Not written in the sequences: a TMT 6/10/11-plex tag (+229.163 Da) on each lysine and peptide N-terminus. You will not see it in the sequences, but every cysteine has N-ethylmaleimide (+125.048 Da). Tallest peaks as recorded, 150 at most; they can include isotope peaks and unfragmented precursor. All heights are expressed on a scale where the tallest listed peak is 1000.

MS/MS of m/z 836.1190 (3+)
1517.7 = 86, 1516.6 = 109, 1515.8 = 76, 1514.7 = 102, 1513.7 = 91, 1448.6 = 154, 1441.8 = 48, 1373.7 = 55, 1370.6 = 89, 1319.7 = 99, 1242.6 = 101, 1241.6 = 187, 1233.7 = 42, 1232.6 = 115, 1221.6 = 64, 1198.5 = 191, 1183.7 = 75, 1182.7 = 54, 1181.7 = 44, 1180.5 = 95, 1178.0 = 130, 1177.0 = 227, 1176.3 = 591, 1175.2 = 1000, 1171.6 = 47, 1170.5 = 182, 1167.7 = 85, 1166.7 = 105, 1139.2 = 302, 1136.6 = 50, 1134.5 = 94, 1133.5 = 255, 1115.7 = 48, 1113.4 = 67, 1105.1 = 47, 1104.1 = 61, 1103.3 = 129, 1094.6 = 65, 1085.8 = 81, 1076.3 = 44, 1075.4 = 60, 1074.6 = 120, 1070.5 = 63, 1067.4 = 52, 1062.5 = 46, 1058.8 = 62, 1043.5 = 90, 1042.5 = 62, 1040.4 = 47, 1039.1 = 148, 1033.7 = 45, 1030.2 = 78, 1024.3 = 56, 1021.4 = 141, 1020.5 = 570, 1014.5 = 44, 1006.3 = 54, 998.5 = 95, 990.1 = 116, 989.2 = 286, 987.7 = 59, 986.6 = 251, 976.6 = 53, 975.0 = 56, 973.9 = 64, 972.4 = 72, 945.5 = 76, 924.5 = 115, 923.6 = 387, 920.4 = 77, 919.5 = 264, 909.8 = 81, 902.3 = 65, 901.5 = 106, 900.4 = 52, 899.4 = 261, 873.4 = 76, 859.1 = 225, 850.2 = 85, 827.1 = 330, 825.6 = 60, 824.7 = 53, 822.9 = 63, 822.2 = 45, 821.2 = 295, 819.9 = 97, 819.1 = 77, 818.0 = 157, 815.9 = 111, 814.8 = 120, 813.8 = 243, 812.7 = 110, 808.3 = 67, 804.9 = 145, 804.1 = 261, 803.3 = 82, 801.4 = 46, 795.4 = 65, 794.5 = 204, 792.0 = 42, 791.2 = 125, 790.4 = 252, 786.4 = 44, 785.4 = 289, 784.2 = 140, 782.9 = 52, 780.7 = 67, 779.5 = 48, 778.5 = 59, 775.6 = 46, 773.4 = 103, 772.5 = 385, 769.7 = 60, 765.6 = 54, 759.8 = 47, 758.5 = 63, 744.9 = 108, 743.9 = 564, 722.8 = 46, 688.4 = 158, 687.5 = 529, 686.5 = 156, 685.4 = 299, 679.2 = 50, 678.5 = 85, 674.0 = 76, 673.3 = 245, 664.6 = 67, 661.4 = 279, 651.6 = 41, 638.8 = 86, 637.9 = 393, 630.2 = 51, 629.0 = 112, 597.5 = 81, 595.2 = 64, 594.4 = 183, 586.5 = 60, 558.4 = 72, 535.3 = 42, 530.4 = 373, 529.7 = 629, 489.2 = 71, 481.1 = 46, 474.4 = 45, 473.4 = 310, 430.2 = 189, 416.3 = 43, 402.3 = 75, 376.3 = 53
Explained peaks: y(1) = 376.3, a(2) = 402.3, y(2)-NH3 = 416.3, b(2) = 430.2, b(6)^2 = 529.7, y(3) = 530.4, b(4) = 586.5, b(7)^2 = 594.4, b(8)-H2O^2 = 629.0, b(8)^2 = 637.9, y(4) = 661.4, b(9)-H2O^2 = 678.5, b(9)^2 = 687.5, b(10)^2 = 743.9, b(11)-H2O^2 = 785.4, y(5) = 790.4, b(11)^2 = 794.5, b(12)^2 = 859.1, y(6) = 919.5, y(6) iso1 = 920.4, b(13)^2 = 923.6, b(14)^2 = 989.2, y(7) = 1020.5, y(7) iso1 = 1021.4, y(15)^2 = 1039.1, b(6) = 1058.8, y(8) = 1133.5, y(8) iso1 = 1134.5, y(9) = 1232.6, y(9) iso1 = 1233.7, y(10) = 1319.7, y(11) = 1448.6
Candidates:
- AEVGKDESVITEEMN[Ammonia-loss]GK 75%

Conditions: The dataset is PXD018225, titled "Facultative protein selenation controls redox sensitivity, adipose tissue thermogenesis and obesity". The sample under study is from Mus musculus. Protease: trypsin. Mass spectrometer LTQ Orbitrap Velos, fragmentation CID. Fragment m/z values are accurate only to about 0.5.